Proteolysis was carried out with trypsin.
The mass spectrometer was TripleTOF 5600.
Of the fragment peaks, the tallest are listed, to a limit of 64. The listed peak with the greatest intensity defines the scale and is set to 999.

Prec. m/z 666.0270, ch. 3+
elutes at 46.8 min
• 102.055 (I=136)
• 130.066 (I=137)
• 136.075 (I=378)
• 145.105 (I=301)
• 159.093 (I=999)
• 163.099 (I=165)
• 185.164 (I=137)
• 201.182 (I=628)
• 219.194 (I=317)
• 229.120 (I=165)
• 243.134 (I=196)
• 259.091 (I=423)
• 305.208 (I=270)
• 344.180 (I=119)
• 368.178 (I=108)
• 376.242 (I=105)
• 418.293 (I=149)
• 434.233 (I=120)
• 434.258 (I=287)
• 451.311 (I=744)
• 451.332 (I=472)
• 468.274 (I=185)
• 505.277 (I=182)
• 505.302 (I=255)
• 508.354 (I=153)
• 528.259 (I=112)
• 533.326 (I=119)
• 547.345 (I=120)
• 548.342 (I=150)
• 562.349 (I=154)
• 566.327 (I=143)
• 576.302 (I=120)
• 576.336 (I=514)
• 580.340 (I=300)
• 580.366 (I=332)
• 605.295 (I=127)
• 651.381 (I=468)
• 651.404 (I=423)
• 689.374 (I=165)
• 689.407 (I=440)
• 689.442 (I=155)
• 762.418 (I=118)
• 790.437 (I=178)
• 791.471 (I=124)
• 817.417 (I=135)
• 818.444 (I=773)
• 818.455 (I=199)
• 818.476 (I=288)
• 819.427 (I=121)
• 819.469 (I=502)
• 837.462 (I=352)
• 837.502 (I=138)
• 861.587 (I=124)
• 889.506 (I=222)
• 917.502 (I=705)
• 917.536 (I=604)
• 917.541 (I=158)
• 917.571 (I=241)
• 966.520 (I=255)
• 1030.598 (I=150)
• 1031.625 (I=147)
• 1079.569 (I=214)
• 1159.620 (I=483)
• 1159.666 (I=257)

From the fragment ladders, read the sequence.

The precursor, m/z 666.0270 with charge state 3+, has neutral mass 1995.059 Da.

We read the y series from the C-terminus, starting from water plus a proton (19.018):
y1 451.311: +432.293 = K(+304.21)
y2 580.366: +129.055 = E
y3 651.404: +71.038 = A
y5 966.520: +315.116 = a gap that fits E + W (order open)
From the last y ion to the whole peptide (MH+): 1029.55 = a gap that this step does not resolve

With a proton (1.007) as the starting point, the b ladder from the N-terminus reads:
b1 434.258: +433.251 = E with the terminal +304.21
b2 505.302: +71.044 = A
b3 576.336: +71.034 = A
b4 689.407: +113.071 = L/I
b5 818.455: +129.048 = E
b6 917.536: +99.081 = V
b8 1159.666: +242.130 = a gap that fits E + L/I (order open)

Between the cleavages of b 917.536 and y 966.520, by the precursor mass: 113.02 = L/I
Between the cleavages of b 1159.666 and y 966.520, by the precursor mass: 129.11 = E
Between the cleavages of b 1159.666 and y 651.404, by the precursor mass: 186.00 = W

The matched sequence, [iTRAQ8plex]-EAALEVIEWAEK[iTRAQ8plex], has a theoretical mass of 1995.114 Da. The ladders do not distinguish L from I.

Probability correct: 99%
Ion assignments: 451.31 y1 | 580.37 y2 | 651.40 y3 | 837.46 y4 | 966.52 y5 | 1079.57 y6 | 434.26 b1 | 505.30 b2 | 576.34 b3 | 689.41 b4 | 818.46 b5 | 917.54 b6 | 1030.60 b7 | 1159.67 b8 | 562.35 y2-H2O | 819.47 y4-H2O | 548.34 a3 | 102.06 imm E | 159.09 imm W | 305.21 whole tag